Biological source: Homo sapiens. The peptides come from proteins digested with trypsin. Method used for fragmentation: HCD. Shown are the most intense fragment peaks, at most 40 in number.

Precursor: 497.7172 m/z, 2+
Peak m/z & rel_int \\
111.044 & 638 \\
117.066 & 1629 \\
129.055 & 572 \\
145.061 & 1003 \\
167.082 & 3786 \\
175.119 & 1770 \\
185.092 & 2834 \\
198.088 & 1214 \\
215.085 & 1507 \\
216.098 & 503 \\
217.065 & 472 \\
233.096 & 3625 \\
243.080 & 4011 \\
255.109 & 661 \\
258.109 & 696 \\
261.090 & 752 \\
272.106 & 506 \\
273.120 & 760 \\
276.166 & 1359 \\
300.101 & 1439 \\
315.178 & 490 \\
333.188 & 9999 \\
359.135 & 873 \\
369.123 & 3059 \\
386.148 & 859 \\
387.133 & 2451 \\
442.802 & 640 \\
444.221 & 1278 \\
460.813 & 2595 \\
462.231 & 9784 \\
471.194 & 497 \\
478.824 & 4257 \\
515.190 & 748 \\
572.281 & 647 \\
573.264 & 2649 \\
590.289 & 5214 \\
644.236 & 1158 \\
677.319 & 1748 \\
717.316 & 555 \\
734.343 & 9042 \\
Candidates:
#1 EMGSQEGTR, confident
Modified residues: none; Molecular formula: C37H63N13O17S; Calculated mass: 993.4186 Da; Bond coverage: 7 of 8; Protein match: Telomerase-binding protein EST1A (SMG6, Q86US8); Residues: 1166-1174
Fragment assignments:
* 333.188 = y3
* 462.231 = y4
* 734.343 = y7
* 590.289 = y5
* 243.080 = b2-H2O
* 233.096 = a2
* 573.264 = y5-NH3
* 387.133 = b4-H2O
* 175.119 = y1
* 677.319 = y6
* 117.066 = internal GS-CO
* 300.101 = b3-H2O
* 276.166 = y2
* 444.221 = y4-H2O
* 198.088 = internal SQ-H2O
* 644.236 = b6-H2O
* 145.061 = internal GS
* 273.120 = internal GSQ
* 261.090 = b2
* 515.190 = b5-H2O
* 258.109 = internal QE
* 255.109 = internal GSQ-H2O
* 572.281 = y5-H2O
* 717.316 = y7-NH3
* 216.098 = internal SQ
* 315.178 = y3-H2O